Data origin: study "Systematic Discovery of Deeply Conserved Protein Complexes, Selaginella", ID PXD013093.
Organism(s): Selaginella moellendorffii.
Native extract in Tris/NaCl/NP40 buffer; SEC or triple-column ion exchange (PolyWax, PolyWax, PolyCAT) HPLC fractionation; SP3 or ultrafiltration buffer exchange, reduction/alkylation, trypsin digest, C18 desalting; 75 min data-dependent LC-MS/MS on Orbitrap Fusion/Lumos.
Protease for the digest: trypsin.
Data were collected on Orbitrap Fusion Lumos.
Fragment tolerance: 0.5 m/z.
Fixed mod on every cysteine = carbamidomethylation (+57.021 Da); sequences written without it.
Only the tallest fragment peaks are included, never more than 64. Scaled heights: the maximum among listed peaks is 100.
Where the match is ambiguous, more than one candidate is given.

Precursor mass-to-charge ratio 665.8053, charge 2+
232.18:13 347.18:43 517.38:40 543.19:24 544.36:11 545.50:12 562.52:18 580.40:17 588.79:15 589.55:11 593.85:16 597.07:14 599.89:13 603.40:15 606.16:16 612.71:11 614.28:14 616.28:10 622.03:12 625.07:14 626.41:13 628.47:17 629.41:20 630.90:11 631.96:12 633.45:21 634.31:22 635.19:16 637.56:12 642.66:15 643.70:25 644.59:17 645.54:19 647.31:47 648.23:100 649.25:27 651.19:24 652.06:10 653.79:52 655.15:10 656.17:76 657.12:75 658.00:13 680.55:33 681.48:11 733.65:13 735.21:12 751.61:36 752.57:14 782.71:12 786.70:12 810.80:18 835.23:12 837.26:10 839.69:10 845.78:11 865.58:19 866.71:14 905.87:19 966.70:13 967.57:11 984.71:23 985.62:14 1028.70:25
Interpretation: SGASYNAYGIN(deam)GR
Estimated confidence: 0.98
Close rivals: none close
Mods: deamidation on N11; Theoretical neutral mass: 1329.5949 Da; Backbone bonds with an ion: 7 of 12; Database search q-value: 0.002; Observed mass: 1329.596 Da
Peak identities:
232.18 13 y2
347.18 43 y3
517.38 40 y5
543.19 24 none
544.36 11 none
545.50 12 none
562.52 18 none
580.40 17 b6
588.79 15 none
589.55 11 none
593.85 16 none
597.07 14 none
599.89 13 none
603.40 15 none
606.16 16 none
612.71 11 none
614.28 14 none
616.28 10 none
622.03 12 none
625.07 14 none
626.41 13 none
628.47 17 none
629.41 20 none
630.90 11 none
631.96 12 none
633.45 21 b7-H2O
634.31 22 b7-NH3
635.19 16 none
637.56 12 none
642.66 15 none
643.70 25 none
644.59 17 none
645.54 19 none
647.31 47 none
648.23 100 none
649.25 27 none
651.19 24 none
652.06 10 none
653.79 52 none
655.15 10 none
656.17 76 none
657.12 75 none
658.00 13 none
680.55 33 y6
681.48 11 y6 iso1
733.65 13 none
735.21 12 none
751.61 36 y7
752.57 14 y7 iso1
782.71 12 none
786.70 12 none
810.80 18 none
835.23 12 none
837.26 10 none
839.69 10 none
845.78 11 none
865.58 19 y8
866.71 14 none
905.87 19 none
966.70 13 none
967.57 11 none
984.71 23 b10
985.62 14 b10 iso1
1028.70 25 y9